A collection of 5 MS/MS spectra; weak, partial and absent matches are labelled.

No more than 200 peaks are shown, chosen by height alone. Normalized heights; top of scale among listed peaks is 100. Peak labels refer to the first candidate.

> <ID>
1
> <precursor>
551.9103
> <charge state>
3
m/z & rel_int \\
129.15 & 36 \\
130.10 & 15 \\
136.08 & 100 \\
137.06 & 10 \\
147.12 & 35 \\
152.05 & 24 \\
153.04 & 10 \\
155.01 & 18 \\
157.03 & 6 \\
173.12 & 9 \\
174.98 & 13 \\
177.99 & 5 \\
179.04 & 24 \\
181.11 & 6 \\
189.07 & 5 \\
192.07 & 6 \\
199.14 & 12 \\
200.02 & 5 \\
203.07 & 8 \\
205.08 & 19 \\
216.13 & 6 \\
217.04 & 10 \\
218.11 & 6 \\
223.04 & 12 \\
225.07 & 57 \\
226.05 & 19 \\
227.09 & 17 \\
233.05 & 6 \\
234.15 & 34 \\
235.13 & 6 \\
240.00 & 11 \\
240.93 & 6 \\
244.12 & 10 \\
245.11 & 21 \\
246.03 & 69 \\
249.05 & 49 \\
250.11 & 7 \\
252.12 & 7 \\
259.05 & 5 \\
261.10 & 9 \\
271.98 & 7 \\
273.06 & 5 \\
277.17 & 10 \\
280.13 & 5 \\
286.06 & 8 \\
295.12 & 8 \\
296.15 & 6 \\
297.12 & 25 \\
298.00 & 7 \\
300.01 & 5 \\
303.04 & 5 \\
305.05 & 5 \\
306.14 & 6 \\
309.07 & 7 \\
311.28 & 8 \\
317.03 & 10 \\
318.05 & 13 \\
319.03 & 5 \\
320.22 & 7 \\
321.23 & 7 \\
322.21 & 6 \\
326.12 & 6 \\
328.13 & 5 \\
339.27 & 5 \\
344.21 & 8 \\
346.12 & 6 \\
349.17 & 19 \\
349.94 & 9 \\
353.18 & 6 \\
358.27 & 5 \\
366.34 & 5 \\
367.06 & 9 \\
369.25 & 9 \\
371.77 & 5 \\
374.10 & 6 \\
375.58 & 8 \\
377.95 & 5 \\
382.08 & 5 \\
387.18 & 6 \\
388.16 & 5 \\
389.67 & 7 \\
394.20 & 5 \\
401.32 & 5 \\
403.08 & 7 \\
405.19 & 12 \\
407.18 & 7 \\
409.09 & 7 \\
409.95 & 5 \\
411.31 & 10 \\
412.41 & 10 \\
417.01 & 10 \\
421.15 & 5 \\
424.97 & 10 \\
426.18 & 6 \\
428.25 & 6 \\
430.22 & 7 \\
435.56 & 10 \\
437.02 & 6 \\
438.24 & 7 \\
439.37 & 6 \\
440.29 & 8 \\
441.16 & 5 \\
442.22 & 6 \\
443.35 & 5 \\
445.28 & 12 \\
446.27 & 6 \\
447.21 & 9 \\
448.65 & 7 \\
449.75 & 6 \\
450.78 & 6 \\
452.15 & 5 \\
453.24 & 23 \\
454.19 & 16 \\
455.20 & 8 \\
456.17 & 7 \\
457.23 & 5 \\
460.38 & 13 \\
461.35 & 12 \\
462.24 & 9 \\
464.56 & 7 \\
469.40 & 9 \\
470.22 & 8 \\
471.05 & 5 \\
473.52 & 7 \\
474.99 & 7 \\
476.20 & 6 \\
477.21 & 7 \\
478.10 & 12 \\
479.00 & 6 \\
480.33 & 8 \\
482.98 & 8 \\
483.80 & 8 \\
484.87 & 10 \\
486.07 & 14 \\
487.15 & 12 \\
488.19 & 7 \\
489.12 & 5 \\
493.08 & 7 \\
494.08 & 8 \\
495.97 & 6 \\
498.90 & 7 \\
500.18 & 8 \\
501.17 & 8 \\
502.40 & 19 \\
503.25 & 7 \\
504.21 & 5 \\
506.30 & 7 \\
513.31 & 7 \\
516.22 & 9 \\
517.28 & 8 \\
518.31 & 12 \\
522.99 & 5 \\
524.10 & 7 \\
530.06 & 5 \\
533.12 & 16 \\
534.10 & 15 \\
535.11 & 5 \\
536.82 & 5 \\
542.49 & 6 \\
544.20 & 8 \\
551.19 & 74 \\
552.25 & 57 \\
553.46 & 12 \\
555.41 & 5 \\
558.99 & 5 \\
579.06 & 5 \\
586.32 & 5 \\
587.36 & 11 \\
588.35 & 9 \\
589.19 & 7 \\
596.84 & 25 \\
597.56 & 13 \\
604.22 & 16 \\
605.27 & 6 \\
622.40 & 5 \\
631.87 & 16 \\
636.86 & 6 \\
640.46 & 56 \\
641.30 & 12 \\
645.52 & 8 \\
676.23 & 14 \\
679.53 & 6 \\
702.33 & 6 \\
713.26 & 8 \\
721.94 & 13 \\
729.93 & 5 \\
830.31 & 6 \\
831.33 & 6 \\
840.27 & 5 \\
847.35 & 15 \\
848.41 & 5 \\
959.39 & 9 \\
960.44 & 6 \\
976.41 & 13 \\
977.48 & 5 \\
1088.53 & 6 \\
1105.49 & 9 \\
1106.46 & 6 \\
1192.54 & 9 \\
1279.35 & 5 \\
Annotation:
147.12 y1+
261.10 y2+
442.22 y3+
702.33 y5+
277.17 b2+
129.15 y1-H2O+
244.12 y2-NH3+
344.21 y3-H3PO4+
604.22 y5-H3PO4+
1105.49 y9-H3PO4+
1192.54 y10-H3PO4+
640.46 y11-H3PO4++
721.94 y12-H3PO4++
249.05 a2+
136.08 immonium Y
1106.46 y9-H3PO4+ isotope
Best candidate: LYSSEESRPYT[+79.9663]NK (fairly high, 95%)
PTMs: phosphorylation on T11; Theoretical neutral mass: 1652.7083 Da; Error: +0.4 ppm; Cleavages seen: 5 of 12; Species: Mus musculus

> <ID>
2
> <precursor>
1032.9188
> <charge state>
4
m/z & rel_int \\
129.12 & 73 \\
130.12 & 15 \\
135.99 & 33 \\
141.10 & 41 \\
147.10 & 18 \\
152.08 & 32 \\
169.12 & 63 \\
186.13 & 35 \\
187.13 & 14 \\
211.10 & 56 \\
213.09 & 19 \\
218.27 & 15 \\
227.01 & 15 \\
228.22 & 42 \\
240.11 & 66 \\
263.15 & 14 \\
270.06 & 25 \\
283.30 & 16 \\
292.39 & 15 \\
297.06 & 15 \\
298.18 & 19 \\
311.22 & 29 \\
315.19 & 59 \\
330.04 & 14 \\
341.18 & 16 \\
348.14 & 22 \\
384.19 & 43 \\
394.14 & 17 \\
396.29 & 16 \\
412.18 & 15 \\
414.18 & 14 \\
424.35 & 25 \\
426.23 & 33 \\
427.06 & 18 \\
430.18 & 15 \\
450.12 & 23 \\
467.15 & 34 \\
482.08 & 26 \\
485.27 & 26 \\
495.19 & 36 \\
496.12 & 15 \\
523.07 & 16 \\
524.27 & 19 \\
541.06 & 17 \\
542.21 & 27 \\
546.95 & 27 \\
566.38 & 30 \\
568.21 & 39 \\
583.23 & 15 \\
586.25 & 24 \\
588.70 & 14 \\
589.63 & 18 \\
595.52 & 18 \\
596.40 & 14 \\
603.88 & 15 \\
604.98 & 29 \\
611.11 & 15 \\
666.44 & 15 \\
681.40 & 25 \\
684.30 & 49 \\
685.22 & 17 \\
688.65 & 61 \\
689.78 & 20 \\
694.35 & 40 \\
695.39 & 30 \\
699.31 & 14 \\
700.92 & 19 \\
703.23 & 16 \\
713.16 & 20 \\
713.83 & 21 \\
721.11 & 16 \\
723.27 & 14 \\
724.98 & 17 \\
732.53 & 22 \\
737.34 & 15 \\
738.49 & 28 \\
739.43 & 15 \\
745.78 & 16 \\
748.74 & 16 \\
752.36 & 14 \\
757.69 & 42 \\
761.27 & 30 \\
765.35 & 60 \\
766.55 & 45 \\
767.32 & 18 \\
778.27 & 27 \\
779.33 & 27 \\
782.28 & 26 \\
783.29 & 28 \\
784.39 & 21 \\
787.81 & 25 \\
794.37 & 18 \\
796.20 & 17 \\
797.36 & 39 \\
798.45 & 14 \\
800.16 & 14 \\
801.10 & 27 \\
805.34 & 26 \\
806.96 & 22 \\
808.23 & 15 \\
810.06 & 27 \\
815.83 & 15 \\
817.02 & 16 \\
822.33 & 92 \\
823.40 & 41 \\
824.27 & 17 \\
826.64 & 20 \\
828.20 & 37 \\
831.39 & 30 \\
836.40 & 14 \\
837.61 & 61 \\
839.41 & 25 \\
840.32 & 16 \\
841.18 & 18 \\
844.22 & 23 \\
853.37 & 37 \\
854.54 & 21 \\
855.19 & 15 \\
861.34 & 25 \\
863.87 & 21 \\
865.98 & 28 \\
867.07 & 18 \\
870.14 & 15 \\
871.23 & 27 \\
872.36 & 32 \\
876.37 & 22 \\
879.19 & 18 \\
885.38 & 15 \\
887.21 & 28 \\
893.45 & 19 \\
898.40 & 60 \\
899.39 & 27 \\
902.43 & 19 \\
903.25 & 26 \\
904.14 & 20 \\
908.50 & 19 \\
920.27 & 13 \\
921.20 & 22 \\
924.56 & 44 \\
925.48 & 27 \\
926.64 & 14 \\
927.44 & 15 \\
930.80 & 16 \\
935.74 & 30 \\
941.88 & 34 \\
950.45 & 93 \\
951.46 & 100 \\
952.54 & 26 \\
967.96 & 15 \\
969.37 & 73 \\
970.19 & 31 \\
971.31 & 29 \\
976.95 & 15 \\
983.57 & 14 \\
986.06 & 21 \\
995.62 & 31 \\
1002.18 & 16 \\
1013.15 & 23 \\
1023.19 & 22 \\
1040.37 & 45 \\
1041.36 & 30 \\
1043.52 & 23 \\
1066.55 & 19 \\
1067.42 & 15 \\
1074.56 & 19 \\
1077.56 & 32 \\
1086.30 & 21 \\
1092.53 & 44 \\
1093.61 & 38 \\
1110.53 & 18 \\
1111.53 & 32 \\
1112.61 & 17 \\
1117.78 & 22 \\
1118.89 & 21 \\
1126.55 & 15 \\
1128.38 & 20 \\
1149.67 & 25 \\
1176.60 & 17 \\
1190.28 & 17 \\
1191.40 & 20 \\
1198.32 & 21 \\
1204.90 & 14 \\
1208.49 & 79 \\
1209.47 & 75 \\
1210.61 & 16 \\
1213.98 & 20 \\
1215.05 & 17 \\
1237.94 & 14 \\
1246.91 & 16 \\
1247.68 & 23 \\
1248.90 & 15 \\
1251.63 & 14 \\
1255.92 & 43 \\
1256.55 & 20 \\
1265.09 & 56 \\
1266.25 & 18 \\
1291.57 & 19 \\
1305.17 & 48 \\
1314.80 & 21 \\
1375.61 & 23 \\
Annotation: no assignments
Best candidate: not identified

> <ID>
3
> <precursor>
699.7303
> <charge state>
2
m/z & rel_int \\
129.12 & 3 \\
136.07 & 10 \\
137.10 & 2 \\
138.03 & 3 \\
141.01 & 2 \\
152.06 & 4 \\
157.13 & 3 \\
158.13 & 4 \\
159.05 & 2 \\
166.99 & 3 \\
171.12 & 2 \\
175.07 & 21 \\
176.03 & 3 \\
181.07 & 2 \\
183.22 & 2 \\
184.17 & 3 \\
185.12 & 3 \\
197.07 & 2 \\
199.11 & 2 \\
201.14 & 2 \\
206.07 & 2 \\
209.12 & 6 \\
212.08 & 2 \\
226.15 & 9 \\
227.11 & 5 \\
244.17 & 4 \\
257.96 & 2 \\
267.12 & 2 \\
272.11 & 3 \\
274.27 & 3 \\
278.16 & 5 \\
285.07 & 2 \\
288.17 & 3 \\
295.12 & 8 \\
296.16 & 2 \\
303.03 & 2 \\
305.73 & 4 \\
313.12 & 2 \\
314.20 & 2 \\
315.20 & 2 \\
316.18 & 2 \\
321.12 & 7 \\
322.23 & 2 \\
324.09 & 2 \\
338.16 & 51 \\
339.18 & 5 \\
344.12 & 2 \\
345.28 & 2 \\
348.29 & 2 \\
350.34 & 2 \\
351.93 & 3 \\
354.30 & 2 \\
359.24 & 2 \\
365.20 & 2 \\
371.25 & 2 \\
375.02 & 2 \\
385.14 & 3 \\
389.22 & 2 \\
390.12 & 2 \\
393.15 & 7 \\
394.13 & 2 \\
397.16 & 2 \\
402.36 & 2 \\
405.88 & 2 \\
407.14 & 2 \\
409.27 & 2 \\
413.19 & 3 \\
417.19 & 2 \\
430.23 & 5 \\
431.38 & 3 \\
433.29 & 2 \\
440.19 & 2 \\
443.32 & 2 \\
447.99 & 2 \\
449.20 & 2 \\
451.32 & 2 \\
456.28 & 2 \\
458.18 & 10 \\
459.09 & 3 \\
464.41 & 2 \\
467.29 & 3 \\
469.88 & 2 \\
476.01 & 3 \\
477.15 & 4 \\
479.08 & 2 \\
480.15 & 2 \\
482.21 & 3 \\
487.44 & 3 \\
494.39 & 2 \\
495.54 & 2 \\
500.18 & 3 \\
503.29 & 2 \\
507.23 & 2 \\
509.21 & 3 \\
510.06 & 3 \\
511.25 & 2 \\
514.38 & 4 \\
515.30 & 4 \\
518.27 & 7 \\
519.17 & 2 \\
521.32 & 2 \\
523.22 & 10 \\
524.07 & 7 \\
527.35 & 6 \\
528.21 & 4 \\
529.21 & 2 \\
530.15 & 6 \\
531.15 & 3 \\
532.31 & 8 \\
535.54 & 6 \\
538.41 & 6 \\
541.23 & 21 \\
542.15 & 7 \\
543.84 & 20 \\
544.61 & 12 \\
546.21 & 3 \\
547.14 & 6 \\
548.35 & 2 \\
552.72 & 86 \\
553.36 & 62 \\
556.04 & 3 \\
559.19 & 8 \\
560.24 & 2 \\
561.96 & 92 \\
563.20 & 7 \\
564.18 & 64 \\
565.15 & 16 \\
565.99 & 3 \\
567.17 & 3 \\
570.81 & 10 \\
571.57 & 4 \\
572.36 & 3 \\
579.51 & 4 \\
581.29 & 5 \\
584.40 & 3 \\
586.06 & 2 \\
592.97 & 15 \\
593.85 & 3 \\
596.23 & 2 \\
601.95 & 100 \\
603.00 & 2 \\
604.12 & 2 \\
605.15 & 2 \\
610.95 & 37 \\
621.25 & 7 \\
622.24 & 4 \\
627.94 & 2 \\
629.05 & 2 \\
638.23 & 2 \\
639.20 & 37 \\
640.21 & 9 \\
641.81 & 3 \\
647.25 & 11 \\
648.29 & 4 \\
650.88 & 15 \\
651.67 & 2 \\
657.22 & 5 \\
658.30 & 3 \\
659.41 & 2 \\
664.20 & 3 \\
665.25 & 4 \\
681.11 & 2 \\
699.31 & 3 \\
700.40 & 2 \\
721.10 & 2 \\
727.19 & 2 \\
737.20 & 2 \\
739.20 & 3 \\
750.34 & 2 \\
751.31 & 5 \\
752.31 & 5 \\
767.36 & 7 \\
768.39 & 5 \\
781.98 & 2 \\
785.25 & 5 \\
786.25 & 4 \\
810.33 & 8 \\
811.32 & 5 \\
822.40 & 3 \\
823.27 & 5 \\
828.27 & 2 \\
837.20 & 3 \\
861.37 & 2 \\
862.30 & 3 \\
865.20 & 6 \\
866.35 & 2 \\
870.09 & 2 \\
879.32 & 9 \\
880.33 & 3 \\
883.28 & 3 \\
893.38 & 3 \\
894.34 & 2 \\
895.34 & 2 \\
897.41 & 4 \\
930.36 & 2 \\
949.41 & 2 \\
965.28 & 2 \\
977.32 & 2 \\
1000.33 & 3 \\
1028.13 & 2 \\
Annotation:
175.07 y1+
338.16 y2+
467.29 y3+
564.18 y4+
647.25 y5-H3PO4+
810.33 y6-H3PO4+
226.15 b2-H3PO4+
393.15 b3-H3PO4+
737.20 b5-H3PO4+
650.88 precursor-H3PO4++
136.07 immonium Y
394.13 b3-H3PO4+ isotope
565.15 y4+ isotope
648.29 y5-H3PO4+ isotope
811.32 y6-H3PO4+ isotope
Best candidate: S[+79.9663]RS[+79.9663]YT[+79.9663]PEYR (fairly high, 85%); or S[+79.9663]RS[+79.9663]Y[+79.9663]TPEYR (very low, 10%)
Positional isomers that this scan does not fully resolve.
PTMs: phosphorylation on S1, phosphorylation on S3 and phosphorylation on T5; Theoretical neutral mass: 1397.4455 Da; Error: +0.4 ppm; Cleavages seen: 4 of 8; Species: Mus musculus

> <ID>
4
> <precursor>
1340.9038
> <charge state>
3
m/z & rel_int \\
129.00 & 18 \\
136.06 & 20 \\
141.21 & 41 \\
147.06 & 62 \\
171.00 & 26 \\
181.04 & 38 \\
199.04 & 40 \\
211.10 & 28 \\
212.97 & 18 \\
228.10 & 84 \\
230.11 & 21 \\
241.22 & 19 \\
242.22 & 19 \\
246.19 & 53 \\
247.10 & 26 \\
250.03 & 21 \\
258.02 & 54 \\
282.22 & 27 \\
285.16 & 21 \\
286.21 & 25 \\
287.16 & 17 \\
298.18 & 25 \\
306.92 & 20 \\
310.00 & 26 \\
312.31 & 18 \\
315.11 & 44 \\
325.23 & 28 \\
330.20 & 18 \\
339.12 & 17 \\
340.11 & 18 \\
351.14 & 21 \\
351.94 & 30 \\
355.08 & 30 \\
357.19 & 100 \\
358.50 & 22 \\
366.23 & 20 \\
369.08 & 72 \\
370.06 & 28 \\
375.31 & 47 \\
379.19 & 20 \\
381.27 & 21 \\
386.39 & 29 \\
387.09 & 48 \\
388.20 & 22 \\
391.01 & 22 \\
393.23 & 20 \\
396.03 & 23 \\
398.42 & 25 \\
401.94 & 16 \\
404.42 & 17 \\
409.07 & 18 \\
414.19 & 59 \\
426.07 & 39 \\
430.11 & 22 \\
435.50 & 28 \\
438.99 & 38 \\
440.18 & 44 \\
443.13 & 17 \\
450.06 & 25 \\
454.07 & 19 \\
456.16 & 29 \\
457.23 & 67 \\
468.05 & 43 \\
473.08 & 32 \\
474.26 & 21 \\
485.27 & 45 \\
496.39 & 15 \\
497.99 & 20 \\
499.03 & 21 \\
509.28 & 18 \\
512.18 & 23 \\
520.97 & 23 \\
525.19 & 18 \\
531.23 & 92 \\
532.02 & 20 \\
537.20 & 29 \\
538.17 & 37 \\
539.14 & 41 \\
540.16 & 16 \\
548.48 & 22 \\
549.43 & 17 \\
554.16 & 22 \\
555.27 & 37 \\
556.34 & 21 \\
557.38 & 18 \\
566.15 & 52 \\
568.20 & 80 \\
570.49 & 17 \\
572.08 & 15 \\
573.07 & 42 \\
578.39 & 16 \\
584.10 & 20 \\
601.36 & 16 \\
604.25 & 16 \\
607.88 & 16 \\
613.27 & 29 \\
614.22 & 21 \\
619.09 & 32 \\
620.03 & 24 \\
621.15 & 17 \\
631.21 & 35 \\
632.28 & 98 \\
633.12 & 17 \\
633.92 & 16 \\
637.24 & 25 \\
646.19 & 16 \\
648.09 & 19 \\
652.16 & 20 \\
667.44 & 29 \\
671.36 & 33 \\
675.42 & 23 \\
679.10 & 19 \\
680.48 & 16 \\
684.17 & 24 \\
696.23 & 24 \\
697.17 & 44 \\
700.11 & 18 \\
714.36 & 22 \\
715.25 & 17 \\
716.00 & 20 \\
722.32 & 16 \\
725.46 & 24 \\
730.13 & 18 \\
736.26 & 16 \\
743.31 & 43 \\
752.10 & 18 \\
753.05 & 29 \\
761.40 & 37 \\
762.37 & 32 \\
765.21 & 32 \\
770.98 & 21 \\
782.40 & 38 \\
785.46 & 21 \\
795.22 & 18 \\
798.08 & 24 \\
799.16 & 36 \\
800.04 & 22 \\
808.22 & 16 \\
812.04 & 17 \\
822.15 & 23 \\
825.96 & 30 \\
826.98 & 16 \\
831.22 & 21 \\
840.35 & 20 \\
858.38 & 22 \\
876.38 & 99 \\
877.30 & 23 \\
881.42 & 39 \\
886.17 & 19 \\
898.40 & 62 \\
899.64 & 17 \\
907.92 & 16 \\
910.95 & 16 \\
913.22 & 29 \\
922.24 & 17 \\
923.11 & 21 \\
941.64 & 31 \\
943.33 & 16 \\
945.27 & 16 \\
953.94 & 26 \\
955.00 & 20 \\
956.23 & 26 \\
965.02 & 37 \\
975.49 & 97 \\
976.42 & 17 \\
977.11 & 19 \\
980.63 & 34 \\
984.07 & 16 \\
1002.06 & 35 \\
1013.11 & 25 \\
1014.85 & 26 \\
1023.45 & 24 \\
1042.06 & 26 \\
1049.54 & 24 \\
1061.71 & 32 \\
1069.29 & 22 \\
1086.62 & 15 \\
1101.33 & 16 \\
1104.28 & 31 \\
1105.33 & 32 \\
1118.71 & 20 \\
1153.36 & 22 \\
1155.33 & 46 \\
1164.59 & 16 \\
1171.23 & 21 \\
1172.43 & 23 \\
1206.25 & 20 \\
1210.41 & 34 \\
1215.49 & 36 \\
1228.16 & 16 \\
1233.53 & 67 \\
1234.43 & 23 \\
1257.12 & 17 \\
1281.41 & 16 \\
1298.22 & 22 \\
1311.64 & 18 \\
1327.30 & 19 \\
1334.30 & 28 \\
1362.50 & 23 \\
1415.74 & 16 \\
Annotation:
147.06 y1+
246.19 y2+
375.31 y3+
474.26 y4+
531.23 y5+
632.28 y6+
761.40 y7+
876.38 y8+
975.49 y9+
1233.53 y11+
1362.50 y12+
228.10 b2+
285.16 b3+
414.19 b4+
485.27 b5+
671.36 b7+
898.40 b9+
858.38 y8-H2O+
211.10 b2-NH3+
633.12 y6+ isotope
877.30 y8+ isotope
976.42 y9+ isotope
1234.43 y11+ isotope
Best candidate: VQGEAVSNIQENTQT[+79.9663]PTVQEES[+79.9663]EEEEVDETGVEVK (low, 50%); or VQGEAVSNIQENTQT[+79.9663]PT[+79.9663]VQEESEEEEVDETGVEVK (very low, 15%); or VQGEAVSNIQENT[+79.9663]QTPTVQEES[+79.9663]EEEEVDETGVEVK (very low, 10%); or VQGEAVSNIQENTQTPT[+79.9663]VQEES[+79.9663]EEEEVDETGVEVK (very low, 10%)
Positional isomers that this scan does not fully resolve.
Species: Mus musculus

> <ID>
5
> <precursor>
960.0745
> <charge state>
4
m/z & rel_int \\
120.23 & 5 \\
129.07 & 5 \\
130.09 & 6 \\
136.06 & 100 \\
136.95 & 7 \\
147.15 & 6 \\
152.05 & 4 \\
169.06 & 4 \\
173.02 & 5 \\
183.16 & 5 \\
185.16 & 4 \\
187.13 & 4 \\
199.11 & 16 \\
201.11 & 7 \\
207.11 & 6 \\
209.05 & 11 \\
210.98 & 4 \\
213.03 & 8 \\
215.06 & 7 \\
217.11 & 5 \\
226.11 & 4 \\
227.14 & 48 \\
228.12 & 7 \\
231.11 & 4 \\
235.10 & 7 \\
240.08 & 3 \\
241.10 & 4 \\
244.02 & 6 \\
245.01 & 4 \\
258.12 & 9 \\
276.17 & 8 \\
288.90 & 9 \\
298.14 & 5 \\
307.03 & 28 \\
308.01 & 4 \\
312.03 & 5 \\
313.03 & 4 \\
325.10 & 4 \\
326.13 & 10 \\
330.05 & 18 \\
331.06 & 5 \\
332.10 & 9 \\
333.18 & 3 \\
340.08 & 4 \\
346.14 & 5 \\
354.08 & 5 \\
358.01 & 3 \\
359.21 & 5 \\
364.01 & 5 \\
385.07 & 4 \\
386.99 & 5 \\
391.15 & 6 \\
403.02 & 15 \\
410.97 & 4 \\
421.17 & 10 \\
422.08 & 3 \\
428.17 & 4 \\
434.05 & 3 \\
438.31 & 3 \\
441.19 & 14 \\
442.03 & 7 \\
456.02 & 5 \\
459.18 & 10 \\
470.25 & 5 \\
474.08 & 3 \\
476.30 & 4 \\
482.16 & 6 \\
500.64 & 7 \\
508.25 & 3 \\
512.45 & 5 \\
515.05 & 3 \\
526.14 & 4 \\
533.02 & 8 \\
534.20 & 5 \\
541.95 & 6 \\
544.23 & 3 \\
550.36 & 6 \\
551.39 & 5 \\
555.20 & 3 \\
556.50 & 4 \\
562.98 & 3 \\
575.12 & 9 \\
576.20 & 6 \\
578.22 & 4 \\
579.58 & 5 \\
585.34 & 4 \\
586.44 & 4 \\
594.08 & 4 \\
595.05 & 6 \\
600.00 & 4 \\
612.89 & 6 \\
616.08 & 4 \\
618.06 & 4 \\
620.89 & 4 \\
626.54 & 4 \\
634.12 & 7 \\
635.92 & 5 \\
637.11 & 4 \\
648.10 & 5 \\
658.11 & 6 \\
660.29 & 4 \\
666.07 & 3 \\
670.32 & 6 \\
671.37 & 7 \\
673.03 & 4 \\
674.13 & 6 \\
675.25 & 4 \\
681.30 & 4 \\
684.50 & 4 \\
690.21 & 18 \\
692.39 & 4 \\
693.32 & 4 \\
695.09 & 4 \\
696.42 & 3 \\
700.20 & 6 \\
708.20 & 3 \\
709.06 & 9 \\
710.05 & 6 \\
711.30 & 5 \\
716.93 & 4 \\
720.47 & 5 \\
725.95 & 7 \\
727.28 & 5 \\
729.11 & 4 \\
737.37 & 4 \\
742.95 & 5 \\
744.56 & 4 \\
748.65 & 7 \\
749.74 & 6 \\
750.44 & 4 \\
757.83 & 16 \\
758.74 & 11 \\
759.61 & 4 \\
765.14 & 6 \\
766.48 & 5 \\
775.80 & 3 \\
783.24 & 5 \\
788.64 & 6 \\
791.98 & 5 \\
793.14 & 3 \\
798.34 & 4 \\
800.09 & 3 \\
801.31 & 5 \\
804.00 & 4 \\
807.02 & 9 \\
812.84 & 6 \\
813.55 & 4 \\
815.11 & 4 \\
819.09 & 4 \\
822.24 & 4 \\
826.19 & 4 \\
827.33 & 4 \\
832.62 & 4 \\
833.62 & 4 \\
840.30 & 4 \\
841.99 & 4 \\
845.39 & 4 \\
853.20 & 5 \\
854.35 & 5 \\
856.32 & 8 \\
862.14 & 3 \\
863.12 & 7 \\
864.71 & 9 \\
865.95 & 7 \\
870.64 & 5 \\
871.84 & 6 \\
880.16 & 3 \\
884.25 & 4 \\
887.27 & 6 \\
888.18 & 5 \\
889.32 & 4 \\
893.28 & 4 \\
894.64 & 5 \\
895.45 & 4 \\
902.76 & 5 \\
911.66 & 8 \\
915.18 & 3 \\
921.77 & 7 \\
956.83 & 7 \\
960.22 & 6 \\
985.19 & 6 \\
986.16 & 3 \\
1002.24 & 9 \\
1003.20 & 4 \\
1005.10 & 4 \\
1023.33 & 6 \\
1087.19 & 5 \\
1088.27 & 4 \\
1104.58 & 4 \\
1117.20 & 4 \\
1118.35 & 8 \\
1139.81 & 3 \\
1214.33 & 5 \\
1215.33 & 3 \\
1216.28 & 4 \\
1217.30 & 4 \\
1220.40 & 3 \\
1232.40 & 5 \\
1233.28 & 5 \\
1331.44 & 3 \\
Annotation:
147.15 y1+
276.17 y2+
391.15 y3+
235.10 b2+
757.83 b13++
864.71 b15++
258.12 y2-H2O+
575.12 y5-H3PO4+
690.21 y6-H3PO4+
Best candidate: FSEMM[+15.9949]DHM[+15.9949]GGDEDVDLPEVDGADDDS[+79.9663]QDS[+79.9663]DDEK (very low, 35%); or FSEM[+15.9949]M[+15.9949]DHMGGDEDVDLPEVDGADDDS[+79.9663]QDS[+79.9663]DDEK (very low, 35%); or FSEM[+15.9949]MDHM[+15.9949]GGDEDVDLPEVDGADDDS[+79.9663]QDS[+79.9663]DDEK (very low, 25%)
Positional isomers that this scan does not fully resolve.
Species: Mus musculus

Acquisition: The sample material stems from Mus musculus. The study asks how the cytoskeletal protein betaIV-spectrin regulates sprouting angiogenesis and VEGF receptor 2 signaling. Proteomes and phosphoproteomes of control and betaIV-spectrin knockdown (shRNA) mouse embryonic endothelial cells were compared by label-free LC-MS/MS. Instrument used: Orbitrap Fusion Lumos. Fragment m/z values are accurate only to about 0.5.